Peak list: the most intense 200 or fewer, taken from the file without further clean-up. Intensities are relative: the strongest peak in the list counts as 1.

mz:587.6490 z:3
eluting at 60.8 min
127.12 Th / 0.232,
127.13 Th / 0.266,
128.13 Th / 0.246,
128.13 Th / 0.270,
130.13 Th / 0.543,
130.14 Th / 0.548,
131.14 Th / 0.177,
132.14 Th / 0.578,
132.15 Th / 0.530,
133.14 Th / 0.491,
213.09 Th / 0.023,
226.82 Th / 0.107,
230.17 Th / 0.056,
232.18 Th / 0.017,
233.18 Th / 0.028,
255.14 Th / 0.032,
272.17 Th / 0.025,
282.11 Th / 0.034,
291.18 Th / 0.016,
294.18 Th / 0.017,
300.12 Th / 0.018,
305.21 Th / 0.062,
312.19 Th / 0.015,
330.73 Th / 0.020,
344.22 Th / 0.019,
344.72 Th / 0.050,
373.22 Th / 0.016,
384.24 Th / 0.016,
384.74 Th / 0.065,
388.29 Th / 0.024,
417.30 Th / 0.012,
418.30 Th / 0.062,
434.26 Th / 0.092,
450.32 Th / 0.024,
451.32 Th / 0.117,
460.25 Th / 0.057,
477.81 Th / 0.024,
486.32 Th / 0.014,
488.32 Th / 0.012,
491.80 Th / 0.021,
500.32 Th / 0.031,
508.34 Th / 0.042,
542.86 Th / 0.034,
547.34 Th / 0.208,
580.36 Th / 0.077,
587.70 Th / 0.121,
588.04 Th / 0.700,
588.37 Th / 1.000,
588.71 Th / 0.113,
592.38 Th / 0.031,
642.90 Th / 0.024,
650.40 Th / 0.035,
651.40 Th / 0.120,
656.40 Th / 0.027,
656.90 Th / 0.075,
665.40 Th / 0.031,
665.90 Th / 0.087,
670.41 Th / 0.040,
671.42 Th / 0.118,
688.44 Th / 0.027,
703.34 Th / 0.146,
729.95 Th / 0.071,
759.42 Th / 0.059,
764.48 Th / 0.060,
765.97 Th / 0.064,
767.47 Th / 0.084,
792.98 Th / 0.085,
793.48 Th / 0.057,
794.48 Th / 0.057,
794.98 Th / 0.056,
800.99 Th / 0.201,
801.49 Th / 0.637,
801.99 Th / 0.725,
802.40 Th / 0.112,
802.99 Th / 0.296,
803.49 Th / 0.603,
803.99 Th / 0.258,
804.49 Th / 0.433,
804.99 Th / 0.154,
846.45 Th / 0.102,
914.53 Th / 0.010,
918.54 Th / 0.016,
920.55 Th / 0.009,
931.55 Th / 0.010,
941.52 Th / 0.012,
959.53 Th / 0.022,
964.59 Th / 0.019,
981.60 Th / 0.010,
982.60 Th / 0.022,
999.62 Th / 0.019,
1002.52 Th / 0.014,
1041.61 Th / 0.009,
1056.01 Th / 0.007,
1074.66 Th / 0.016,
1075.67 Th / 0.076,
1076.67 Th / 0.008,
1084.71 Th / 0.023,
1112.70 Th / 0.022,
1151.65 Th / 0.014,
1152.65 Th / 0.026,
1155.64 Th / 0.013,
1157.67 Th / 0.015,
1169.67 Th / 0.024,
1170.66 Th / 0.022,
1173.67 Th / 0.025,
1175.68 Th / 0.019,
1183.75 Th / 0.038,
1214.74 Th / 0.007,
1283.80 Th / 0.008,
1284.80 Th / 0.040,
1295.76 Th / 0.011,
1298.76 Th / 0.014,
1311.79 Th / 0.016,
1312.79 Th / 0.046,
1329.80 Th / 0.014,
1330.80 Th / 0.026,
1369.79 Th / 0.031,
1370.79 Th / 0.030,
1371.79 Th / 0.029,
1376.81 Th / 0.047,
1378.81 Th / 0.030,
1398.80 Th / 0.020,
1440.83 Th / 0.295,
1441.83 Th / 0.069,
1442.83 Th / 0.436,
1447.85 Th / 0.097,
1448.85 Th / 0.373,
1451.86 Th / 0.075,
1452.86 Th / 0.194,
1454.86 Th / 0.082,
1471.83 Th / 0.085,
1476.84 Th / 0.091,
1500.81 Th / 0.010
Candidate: (tmtpro)-EIPDSIVNESTPR [probable]
Mods: a TMTpro tag on the N-terminus
Calculated mass: 1759.9277 Da
Share of listed intensity explained: 33%
Cleavages seen: 9 of 12
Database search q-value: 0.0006
Protein: Ppx protein (ppx, Q6MMU8)
Location: 72-84
Organism: Bdellovibrio bacteriovorus
Neutral mass: 1759.925 Da
Order not fixed by the main ion series: P3-D4, N8-E9, P12-R13
Interpreted peaks:
ion	m/z
y2	272.17
y3	373.22
y4	460.25
y6	703.34
y7	802.40
y9	1002.52
b1	434.26
b2	547.34
b4	759.42
b5	846.45
b6	959.53
y2-NH3	255.14
b6-H2O	941.52
a6	931.55
tag ion	305.21
reporter ion	127.12
reporter ion	127.13
reporter ion	128.13
reporter ion	128.13
reporter ion	130.13
reporter ion	130.14
reporter ion	131.14
reporter ion	132.14
reporter ion	132.15
reporter ion	133.14
Looks chimeric with: (tmtpro)-LNRPLTLAEK(tmtpro) (3+, m/z 588.37): y1 451.32, y2 580.36, y3 651.40, b3 688.44, y4 764.48, b6 999.62, y7 1075.67, b7 1112.70, b8 1183.75, b9 1312.79

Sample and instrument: Material from Bdellovibrio bacteriovorus HD100 was analysed. Experimental condition: strain: HD100 and K-12 MG1655; material: cell pellet; genotype: wild type; medium: Ca/HEPES buffer. Digestion enzyme: trypsin. Data acquired on Orbitrap Fusion Lumos.